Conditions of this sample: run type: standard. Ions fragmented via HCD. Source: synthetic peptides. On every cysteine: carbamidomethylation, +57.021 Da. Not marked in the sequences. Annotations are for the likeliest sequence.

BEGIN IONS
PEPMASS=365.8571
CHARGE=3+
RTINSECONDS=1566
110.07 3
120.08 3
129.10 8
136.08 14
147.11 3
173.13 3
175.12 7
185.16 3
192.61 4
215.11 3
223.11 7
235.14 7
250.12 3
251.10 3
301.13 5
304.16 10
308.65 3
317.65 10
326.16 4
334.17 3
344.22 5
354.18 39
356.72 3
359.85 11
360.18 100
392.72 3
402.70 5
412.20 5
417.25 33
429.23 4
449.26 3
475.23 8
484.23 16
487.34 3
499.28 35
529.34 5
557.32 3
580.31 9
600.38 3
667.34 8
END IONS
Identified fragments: 360.18 [precursor-NH3(3+)]; 417.25 [y3]; 484.23 [y7(2+)]; 136.08 [Imm-Y]; 359.85 [precursor-H2O(3+)]; 304.16 [y2]; 580.31 [y4]; 667.34 [y5]; 475.23 [y7-H2O(2+)]; 175.12 [y1]; 223.11 [int SY-CO]; 301.13 [int YH]; 412.20 [b3-NH3]; 402.70 [y6(2+)]; 429.23 [b3]; 110.07 [Imm-H]; 250.12 [b4-NH3(2+)]; 251.10 [int SY]; 215.11 [b3(2+)]; 334.17 [y5(2+)]
Peptide matches:
#1 KYHSYLER (prob. 0.99)
Precursor error: -1.3 ppm | Backbone bonds with an ion: 7 of 7 | Neutral mass: 1094.549 Da